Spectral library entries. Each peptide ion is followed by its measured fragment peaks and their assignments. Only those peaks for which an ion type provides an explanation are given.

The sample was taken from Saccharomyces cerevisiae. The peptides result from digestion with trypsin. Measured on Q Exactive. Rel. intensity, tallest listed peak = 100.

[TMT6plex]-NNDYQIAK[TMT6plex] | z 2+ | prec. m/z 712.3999
136.08	5	immonium Y
230.17	100	cleaved tag
316.22	4	a1
344.21	11	b1
376.28	25	y1
430.26	3	a2
430.29	6	y2-NH3
447.31	24	y2
458.26	6	b2
556.26	3	b3-NH3
560.40	13	y3
573.28	49	b3
671.43	4	y4-NH3
688.46	9	y4
703.40	3	p-H2O++
703.89	13	p-NH3++
708.35	5	a4
736.35	13	b4
836.41	13	a5
847.38	4	b5-NH3
851.52	15	y5
864.41	29	b5
949.50	6	a6
966.55	4	y6
977.49	13	b6
1048.53	8	b7
1080.59	4	y7
Probability correct: 99%

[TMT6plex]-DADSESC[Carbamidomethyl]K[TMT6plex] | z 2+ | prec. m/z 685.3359
133.04	2	immonium C(cam)
230.17	100	cleaved tag
345.20	43	b1
376.28	25	y1
388.24	11	a2
416.23	14	b2
531.26	72	b3
536.31	14	y2
590.30	4	a4
600.28	1	b4-H2O
605.33	2	y3-H2O
618.29	14	b4
623.34	29	y3
676.33	10	p-H2O++
719.34	15	a5
729.32	4	b5-H2O
734.37	2	y4-H2O
747.34	30	b5
752.38	9	y4
806.38	6	a6
816.35	3	b6-H2O
821.40	3	y5-H2O
834.37	13	b6
839.41	44	y5
936.43	1	y6-H2O
954.44	11	y6
966.40	9	a7
976.39	2	b7-H2O
994.40	6	b7
1007.47	1	y7-H2O
1025.48	24	y7
Probability correct: 99%

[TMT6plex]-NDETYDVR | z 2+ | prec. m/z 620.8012
112.09	3	immonium R-NH3
136.08	11	immonium Y
157.11	2	y1-H2O
158.09	10	y1-NH3
175.12	46	y1
230.17	35	cleaved tag
256.18	2	y2-H2O
257.16	11	y2-NH3
274.19	100	y2
316.22	2	a1
344.21	8	b1
372.19	2	y3-NH3
459.24	17	b2
560.29	13	a3
588.28	14	b3
653.33	3	y5
661.34	2	a4
671.32	3	b4-H2O
689.33	15	b4
782.37	4	y6
824.40	3	a5
852.39	4	b5
897.40	2	y7
949.41	2	b6-H2O
950.39	2	b6-NH3
967.42	35	b6
Probability correct: 99%

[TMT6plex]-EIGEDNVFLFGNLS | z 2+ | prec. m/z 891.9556
120.08	81	immonium F
172.07	9	int GN
177.10	2	int FG-CO
200.14	7	int NL-CO
201.12	2	y2-H2O
205.10	6	int FG
219.13	3	y2
228.14	4	int NL
230.08	4	int DN
230.17	14	cleaved tag
233.17	13	int FL-CO
261.16	8	int FL
285.16	5	int GNL
302.10	1	int GED
318.18	2	int LFG
319.14	15	int FGN
331.22	5	a1
359.21	20	b1
373.17	1	y4-NH3
416.14	1	int GEDN
432.23	6	int LFGN
444.30	4	a2
472.30	19	b2
520.24	2	y5-NH3
529.32	8	b3
630.37	2	a4
658.36	15	b4
755.38	2	b5-H2O
773.39	36	b5
859.44	6	a6
869.42	3	b6-H2O
870.41	2	b6-NH3
887.43	100	b6
958.51	19	a7
968.49	3	b7-H2O
969.48	1	b7-NH3
986.50	62	b7
1105.58	8	a8
1115.56	2	b8-H2O
1116.55	2	b8-NH3
1133.57	31	b8
1218.66	2	a9
1246.66	7	b9
Probability correct: 99%

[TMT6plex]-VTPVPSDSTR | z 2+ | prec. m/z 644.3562
158.09	5	y1-NH3
175.12	24	y1
230.17	100	cleaved tag
301.24	15	a1
329.24	23	b1
363.20	51	y3
430.29	19	b2
478.23	9	y4
598.41	8	a4
626.41	17	b4
662.31	9	y6
858.43	13	y8
925.52	7	b7
959.48	8	y9
Probability correct: 99%